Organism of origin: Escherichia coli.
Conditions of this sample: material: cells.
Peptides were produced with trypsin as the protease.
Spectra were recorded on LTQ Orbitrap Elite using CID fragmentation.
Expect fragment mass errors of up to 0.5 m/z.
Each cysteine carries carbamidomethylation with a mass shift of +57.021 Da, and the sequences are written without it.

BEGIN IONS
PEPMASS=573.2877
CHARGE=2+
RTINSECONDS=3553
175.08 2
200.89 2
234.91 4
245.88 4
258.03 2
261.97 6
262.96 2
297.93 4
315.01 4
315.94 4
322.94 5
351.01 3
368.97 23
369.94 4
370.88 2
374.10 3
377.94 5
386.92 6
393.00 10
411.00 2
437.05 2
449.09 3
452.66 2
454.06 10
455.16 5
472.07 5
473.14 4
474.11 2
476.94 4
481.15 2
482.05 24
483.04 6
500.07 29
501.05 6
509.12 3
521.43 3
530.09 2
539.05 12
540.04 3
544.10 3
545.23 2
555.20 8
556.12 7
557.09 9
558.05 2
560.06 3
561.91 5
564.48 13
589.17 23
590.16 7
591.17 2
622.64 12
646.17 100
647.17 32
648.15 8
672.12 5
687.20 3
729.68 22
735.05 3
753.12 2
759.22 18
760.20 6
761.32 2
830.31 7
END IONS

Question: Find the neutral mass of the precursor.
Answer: Using (m/z − 1.00728) × 2, the mass is 1144.561 Da.

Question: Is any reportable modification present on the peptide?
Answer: Negative.

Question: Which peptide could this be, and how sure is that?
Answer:
* EGEALGPVMSR 0.99

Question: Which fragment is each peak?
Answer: 261.97 (y2) | 297.93 (b3-H2O) | 368.97 (b4-H2O) | 369.94 (b4-H2O isotope) | 386.92 (b4) | 393.00 (y3) | 482.05 (b5-H2O) | 483.04 (b5-H2O isotope) | 500.07 (b5) | 501.05 (b5 isotope) | 539.05 (b6-H2O) | 540.04 (b6-H2O isotope) | 557.09 (b6) | 558.05 (b6 isotope) | 589.17 (y5) | 590.16 (y5 isotope) | 646.17 (y6) | 647.17 (y6 isotope) | 759.22 (y7) | 760.20 (y7 isotope) | 830.31 (y8)

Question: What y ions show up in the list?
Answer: y2, y3, y5, y6, y7 and y8.

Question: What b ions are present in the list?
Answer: b4, b5 and b6.